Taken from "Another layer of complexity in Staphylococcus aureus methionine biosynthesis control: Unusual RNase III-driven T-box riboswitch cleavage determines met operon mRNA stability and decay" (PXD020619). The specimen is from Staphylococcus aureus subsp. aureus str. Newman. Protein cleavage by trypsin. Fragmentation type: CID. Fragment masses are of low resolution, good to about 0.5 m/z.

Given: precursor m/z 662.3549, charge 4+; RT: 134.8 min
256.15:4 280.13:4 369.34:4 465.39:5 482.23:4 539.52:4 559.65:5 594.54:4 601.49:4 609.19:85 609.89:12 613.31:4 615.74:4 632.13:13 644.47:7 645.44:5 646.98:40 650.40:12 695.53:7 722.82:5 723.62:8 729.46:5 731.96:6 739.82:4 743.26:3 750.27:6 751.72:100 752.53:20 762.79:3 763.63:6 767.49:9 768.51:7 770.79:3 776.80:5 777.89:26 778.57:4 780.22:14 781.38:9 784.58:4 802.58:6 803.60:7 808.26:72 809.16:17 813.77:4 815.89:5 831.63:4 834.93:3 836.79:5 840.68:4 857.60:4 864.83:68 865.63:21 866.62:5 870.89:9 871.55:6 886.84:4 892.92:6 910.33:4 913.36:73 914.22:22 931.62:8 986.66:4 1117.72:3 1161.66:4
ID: SNILELNEQGIK(+8.01)DVVEQQFEVAK(+8.01)
Chance of being right: 99%
Alternatives: none
Calculated mass: 2645.3883 Da
Mass error: +0.8 ppm
Explained intensity: 18%
Backbone bonds with an ion: 10 of 22
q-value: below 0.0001
Taxon: Staphylococcus aureus
Observed mass: 2645.390 Da
Residues the ladder does not order: S1-N7, G10-K12, F19-E20, V21-K23
Peak labels:
256.15 4 unknown
280.13 4 unknown
369.34 4 unknown
465.39 5 unknown
482.23 4 unknown
539.52 4 unknown
559.65 5 unknown
594.54 4 unknown
601.49 4 y5
609.19 85 unknown
609.89 12 unknown
613.31 4 unknown
615.74 4 unknown
632.13 13 unknown
644.47 7 unknown
645.44 5 unknown
646.98 40 unknown
650.40 12 y11^2
695.53 7 unknown
722.82 5 unknown
723.62 8 unknown
729.46 5 y6
731.96 6 b13^2
739.82 4 unknown
743.26 3 unknown
750.27 6 unknown
751.72 100 unknown
752.53 20 unknown
762.79 3 unknown
763.63 6 unknown
767.49 9 b7-NH3
768.51 7 unknown
770.79 3 unknown
776.80 5 unknown
777.89 26 unknown
778.57 4 unknown
780.22 14 unknown
781.38 9 unknown
784.58 4 b7
802.58 6 unknown
803.60 7 y14^2
808.26 72 unknown
809.16 17 unknown
813.77 4 unknown
815.89 5 unknown
831.63 4 unknown
834.93 3 unknown
836.79 5 unknown
840.68 4 unknown
857.60 4 y7
864.83 68 unknown
865.63 21 unknown
866.62 5 unknown
870.89 9 unknown
871.55 6 unknown
886.84 4 unknown
892.92 6 unknown
910.33 4 unknown
913.36 73 b8
914.22 22 b8 M+1
931.62 8 unknown
986.66 4 y8
1117.72 3 unknown
1161.66 4 b20^2